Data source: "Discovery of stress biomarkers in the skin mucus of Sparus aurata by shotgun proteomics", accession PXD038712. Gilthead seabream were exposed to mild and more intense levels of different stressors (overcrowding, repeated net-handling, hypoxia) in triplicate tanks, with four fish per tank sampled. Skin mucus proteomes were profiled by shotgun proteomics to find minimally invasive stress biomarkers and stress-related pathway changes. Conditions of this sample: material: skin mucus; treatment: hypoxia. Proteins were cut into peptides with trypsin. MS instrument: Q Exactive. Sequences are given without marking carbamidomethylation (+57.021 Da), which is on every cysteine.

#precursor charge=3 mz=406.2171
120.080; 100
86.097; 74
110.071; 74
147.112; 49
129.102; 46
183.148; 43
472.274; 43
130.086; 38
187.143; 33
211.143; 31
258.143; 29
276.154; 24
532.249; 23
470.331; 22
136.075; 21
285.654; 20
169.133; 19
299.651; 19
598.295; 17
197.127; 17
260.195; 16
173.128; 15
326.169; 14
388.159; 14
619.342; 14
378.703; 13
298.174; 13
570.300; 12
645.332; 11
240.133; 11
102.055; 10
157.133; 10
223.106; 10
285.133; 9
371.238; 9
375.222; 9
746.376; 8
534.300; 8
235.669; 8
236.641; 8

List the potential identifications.
PLSYHFPVEK
Conf.: 99%
Alternative assignments: nothing close

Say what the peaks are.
{"120.08": "immonium F", "86.10": "immonium L/I", "110.07": "immonium H", "147.11": "y(1)+", "129.10": "y(1)-H2O+", "183.15": "a(2)+", "472.27": "y(4)+", "130.09": "y(1)-NH3+", "211.14": "b(2)+", "258.14": "y(2)-H2O+", "276.15": "y(2)+", "136.08": "immonium Y", "169.13": "PV-CO internal", "299.65": "b(5)++", "598.30": "b(5)+", "197.13": "PV internal", "326.17": "PVE internal", "388.16": "SYH internal", "619.34": "y(5)+", "378.70": "y(6)++", "298.17": "b(3)+", "570.30": "a(5)+", "102.06": "immonium E", "285.13": "HF internal", "375.22": "y(3)+", "236.64": "y(4)++"}

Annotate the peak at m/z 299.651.
Peak at m/z 299.651, assigned b(5)++: the first 5 residues (PLSYH), charge 2+.

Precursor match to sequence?
The m/z calculates to 406.2169, so the error is +0.5 ppm.